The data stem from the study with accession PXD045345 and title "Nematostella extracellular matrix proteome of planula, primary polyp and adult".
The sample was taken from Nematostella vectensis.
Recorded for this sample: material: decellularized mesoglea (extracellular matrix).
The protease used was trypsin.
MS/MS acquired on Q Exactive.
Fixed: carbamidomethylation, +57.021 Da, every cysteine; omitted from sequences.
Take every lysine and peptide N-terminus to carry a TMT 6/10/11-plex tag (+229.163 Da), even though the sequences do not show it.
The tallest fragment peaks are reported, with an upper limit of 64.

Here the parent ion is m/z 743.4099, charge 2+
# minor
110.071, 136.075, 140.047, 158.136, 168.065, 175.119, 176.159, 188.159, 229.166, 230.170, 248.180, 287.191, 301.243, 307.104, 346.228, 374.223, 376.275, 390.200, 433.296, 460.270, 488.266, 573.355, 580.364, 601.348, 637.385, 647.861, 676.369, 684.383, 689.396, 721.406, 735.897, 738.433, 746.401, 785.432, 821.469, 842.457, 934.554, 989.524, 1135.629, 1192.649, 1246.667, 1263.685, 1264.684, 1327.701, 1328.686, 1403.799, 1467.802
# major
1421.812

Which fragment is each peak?
376.275 -> y1; 433.296 -> y2; 580.364 -> y3; 637.385 -> y4; 738.433 -> y5; 287.191 -> b1; 374.223 -> b2; 488.266 -> b3; 601.348 -> b4; 721.406 -> y5-17; 821.469 -> y6-64; 934.554 -> y7-64; 1135.629 -> y9-64; 684.383 -> b5-64; 785.432 -> b6-64; 842.457 -> b7-64; 989.524 -> b8-64; 346.228 -> a2; 460.270 -> a3; 573.355 -> a4; 230.170 -> whole tag

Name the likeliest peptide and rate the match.
1) GSNLM[+15.9949]TGFGK	99%

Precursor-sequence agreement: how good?
The theoretical m/z is 743.4104, which gives an error of -0.7 ppm.